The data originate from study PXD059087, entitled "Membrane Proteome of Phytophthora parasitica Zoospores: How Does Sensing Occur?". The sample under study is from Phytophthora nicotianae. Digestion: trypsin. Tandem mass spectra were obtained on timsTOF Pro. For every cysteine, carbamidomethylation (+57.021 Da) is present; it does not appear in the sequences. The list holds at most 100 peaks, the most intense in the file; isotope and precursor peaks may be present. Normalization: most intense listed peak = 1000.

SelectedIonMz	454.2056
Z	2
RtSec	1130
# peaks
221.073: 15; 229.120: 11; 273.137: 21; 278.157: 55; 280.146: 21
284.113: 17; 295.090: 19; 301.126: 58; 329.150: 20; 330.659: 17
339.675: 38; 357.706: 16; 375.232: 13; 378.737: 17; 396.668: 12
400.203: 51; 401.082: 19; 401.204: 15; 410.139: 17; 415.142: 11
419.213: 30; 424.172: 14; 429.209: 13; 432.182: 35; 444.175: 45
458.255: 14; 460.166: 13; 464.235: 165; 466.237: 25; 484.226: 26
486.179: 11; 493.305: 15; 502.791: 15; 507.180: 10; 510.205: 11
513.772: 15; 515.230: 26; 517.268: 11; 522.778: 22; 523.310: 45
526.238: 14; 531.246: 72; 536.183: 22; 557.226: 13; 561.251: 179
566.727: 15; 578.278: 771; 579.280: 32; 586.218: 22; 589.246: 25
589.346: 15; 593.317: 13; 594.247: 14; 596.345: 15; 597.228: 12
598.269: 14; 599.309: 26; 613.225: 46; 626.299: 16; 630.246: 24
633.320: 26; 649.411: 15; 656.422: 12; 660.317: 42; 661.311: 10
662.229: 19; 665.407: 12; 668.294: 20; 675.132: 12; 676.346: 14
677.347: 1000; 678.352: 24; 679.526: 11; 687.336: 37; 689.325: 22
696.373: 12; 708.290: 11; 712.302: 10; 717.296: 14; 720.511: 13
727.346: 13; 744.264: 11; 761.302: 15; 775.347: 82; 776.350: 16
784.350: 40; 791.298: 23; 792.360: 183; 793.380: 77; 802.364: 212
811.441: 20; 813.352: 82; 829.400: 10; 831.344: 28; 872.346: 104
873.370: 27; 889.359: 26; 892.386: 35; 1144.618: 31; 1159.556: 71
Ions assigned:
278.157 → y2
329.150 → internal DVN
330.659 → y5-17^2
400.203 → internal VNW
401.204 → internal VNW iso1
444.175 → b4
464.235 → y3
515.230 → internal DVNW
561.251 → y4-17
578.278 → y4
579.280 → y4 iso1
613.225 → b5-17
630.246 → b5
660.317 → y5-17
677.347 → y5
678.352 → y5 iso1
744.264 → b6-17
761.302 → b6
775.347 → y6-17
776.350 → y6-17 iso1
792.360 → y6
Peptide matches: {"DDVNWMK": "near certain, 99%"}
Calculated mass: 906.3906 Da; Precursor mass error: +6.7 ppm; Cleavages seen: 6 of 6; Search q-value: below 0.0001; Order taken from the database: none